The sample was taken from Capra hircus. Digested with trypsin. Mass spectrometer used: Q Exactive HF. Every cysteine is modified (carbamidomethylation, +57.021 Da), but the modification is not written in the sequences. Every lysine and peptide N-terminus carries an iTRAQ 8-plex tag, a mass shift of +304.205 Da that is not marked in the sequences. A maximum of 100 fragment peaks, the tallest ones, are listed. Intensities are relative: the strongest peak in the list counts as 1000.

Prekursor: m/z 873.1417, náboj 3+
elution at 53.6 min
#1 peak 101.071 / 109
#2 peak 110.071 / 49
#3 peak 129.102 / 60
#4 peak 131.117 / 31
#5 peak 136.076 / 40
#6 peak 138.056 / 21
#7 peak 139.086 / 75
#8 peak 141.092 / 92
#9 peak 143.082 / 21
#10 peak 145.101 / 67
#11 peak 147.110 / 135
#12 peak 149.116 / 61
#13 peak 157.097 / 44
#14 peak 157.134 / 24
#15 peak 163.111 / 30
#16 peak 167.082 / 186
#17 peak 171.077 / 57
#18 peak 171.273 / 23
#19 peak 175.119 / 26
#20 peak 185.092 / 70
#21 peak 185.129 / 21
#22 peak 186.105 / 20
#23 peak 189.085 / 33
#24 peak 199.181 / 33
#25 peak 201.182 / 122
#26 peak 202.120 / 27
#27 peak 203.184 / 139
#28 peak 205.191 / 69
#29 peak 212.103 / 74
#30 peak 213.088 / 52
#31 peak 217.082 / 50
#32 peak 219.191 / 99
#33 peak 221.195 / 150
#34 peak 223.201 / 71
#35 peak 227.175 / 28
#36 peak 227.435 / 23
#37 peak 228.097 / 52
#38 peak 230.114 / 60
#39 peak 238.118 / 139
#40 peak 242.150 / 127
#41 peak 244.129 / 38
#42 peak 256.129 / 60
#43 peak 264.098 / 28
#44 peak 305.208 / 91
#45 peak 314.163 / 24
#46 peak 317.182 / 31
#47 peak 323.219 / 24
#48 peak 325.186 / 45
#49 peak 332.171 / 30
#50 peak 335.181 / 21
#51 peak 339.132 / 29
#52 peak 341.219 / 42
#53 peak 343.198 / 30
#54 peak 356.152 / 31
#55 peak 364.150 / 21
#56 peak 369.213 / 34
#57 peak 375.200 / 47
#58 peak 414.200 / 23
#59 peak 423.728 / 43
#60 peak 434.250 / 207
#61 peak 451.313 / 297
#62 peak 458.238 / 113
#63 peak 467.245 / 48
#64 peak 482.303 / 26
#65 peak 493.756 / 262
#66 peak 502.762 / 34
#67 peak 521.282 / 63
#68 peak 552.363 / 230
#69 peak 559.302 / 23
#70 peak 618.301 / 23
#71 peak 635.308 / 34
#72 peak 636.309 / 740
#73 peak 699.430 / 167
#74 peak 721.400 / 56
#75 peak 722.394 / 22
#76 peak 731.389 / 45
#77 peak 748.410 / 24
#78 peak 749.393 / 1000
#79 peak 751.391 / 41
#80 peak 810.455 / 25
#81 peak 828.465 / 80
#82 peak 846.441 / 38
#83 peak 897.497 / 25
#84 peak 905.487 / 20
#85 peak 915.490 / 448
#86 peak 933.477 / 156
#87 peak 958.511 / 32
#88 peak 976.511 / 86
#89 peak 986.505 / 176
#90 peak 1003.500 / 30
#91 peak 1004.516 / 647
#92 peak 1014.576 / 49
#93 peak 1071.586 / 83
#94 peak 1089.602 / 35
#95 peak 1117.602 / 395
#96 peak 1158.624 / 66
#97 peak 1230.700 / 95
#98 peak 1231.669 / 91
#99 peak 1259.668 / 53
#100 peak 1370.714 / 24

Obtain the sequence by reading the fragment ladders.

Neutral mass 2616.403 Da (precursor m/z 873.1417, 3+).

y series | from C-terminus | start H2O + H+ (19.018):
y1 451.313: +432.295 = K(+304.21)
y2 552.363: +101.050 = T
y3 699.430: +147.067 = F
y4 828.465: +129.035 = E
y5 915.490: +87.025 = S
y6 1014.576: +99.086 = V
y7 1071.586: +57.010 = G
y8 1158.624: +87.038 = S
y9 1259.668: +101.044 = T
Remainder from the last y ion to MH+: 1357.74 = residues not identified by this step

Stepping through the b ions from the N-terminus, beginning from a proton (1.007):
b1 434.250: +433.243 = E with the terminal +304.21
b2 521.282: +87.032 = S
b3 636.309: +115.027 = D
b4 749.393: +113.084 = L/I
b5 846.441: +97.048 = P
b6 933.477: +87.036 = S
b7 1004.516: +71.039 = A
b8 1117.602: +113.086 = L/I
b9 1230.700: +113.098 = L/I

Across the two ladders, b 1230.700 to the complement of y 1259.668: 128.05 = Q

The spectrum is assigned to ESDLPSAILQTSGVSEFTK, calculated mass 2616.411 Da. The ladders do not distinguish L from I.

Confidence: secure, 99%
Annotated peaks: 101.07 is immonium Q, 129.10 is internal-GV-CO, 157.10 is internal-GV, 157.13 is internal-AI-CO, 167.08 is internal-PS-H2O, 171.08 is internal-TS-H2O, 185.09 is internal-PS, 185.13 is internal-AI, 189.09 is internal-TS, 199.18 is internal-IL-CO, 212.10 is internal-QT-H2O, 217.08 is internal-SE, 227.18 is internal-IL, 230.11 is internal-QT, 238.12 is internal-PSA-H2O, 242.15 is internal-LQ, 244.13 is internal-SGV, 256.13 is internal-PSA, 325.19 is internal-LQT-H2O, 341.22 is y3-H2O++, 343.20 is internal-LQT, 364.15 is internal-SEF, 369.21 is internal-LPSA, 434.25 is b1, 451.31 is y1, 521.28 is b2, 552.36 is y2, 618.30 is b3-H2O, 636.31 is b3, 699.43 is y3, 721.40 is a4, 731.39 is b4-H2O, 749.39 is b4, 810.46 is y4-H2O, 828.47 is y4, 846.44 is b5, 897.50 is y5-H2O, 905.49 is a6, 915.49 is y5, 933.48 is b6, 986.51 is b7-H2O, 1004.52 is b7, 1014.58 is y6, 1071.59 is y7, 1089.60 is a8, 1117.60 is b8, 1158.62 is y8, 1230.70 is b9, 1259.67 is y9, 1370.71 is y10-NH3